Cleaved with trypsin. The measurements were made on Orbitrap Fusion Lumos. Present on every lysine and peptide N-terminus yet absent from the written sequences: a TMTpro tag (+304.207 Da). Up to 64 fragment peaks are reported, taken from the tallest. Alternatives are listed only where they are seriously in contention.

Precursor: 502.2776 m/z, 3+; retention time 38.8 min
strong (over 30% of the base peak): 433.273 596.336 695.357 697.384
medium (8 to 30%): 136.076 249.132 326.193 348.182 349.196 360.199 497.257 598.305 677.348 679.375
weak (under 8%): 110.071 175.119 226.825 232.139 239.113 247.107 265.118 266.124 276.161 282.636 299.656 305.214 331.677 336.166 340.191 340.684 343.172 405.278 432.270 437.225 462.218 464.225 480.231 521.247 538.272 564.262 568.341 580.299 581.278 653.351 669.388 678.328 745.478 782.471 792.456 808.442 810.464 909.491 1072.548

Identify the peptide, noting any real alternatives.
QYTIPTHQGR (very strong, 99%)

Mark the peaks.
695.357: y6; 433.273: b1; 596.336: b2; 697.384: b3; 679.375: b3-H2O; 598.305: y5; 497.257: y4; 348.182: y6++; 136.076: imm. Y; 360.199: y3; 249.132: y4++; 677.348: y6-H2O; 678.328: y6-NH3; 669.388: a3; 299.656: y5++; 568.341: a2; 405.278: a1; 808.442: y7; 810.464: b4; 110.071: imm. H; 266.124: internal HQ; 464.225: internal PTHQ; 480.231: y4-NH3; 305.214: cleaved tag; 792.456: b4-H2O; 232.139: y2; 175.119: y1; 1072.548: y9; 581.278: y5-NH3; 247.107: internal YT-H2O; 909.491: y8; 336.166: internal PTH; 343.172: y3-NH3; 782.471: a4; 521.247: internal PTHQG; 239.113: internal TH; 580.299: y5-H2O; 265.118: internal YT